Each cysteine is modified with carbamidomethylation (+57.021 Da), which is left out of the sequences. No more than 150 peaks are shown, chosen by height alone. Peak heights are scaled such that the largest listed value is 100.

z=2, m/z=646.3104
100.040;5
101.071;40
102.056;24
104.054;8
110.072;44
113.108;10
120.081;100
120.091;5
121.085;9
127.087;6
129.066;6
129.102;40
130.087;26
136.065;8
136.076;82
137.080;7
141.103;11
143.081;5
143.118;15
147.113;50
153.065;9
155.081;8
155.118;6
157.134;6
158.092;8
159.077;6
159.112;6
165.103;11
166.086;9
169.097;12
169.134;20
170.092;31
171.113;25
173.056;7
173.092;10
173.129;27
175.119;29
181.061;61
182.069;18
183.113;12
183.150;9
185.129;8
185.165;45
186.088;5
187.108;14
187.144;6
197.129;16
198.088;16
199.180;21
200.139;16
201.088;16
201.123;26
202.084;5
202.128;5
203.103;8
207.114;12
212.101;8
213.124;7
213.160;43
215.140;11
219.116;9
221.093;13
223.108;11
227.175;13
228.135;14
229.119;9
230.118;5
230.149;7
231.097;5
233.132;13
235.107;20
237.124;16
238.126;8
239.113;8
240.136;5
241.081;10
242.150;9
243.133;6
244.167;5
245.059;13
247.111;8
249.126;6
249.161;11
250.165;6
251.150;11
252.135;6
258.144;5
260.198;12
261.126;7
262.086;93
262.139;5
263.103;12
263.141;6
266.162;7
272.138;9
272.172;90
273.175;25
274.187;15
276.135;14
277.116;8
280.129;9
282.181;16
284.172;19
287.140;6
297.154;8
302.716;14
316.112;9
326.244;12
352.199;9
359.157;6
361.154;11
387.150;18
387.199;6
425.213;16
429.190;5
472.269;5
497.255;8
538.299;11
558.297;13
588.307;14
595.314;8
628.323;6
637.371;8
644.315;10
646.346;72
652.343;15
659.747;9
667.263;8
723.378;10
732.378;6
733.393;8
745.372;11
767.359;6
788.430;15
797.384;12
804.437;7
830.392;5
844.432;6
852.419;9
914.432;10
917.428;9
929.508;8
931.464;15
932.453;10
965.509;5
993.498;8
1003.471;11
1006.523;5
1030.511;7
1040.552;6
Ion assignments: y(1) +F (166.086) | y(2) +N (280.129) | y(5) +HLN (644.315) | y(7) +VT (844.432) | y(8) +S (931.464) | b(2) +NM(+15.99) (262.086) | b(3) +V (361.154) | y(2)-NH3 (263.103) | y(8)-NH3 (914.432) | b(2)-CH4SO (198.088) | b(2)-NH3 (245.059) | b(3)-CH4SO (297.154) | imm M (104.054) | imm H (110.072) | imm F (120.081) | imm F isotope (121.085)
Best candidate: NM(+15.99)VSVTHLNNF, 0.99
Modifications: oxidation on M2 | Chemical formula: C55H86N16O18S | Error: +2.8 ppm | Cleavages seen: 6 of 10 | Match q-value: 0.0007 | Protein match: Epithelial membrane protein 2 (C10A4.9, H8W3X0) | Taxon: Caenorhabditis elegans | Neutral mass: 1290.606 Da
Probable second peptide in the scan: VLLIEAGPVDHK (2+), giving y(1) (147.113) | b(2) (213.160) | y(2) (284.172) | b(3) (326.244) | y(6) (652.343) | y(7) (723.378) | y(8) (852.419) | y(9) (965.509)

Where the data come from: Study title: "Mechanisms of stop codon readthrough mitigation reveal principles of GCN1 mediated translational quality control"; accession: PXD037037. The study covers Caenorhabditis elegans and Homo sapiens. The proteins were cleaved with trypsin. Instrument = Q Exactive HF; fragmentation = HCD.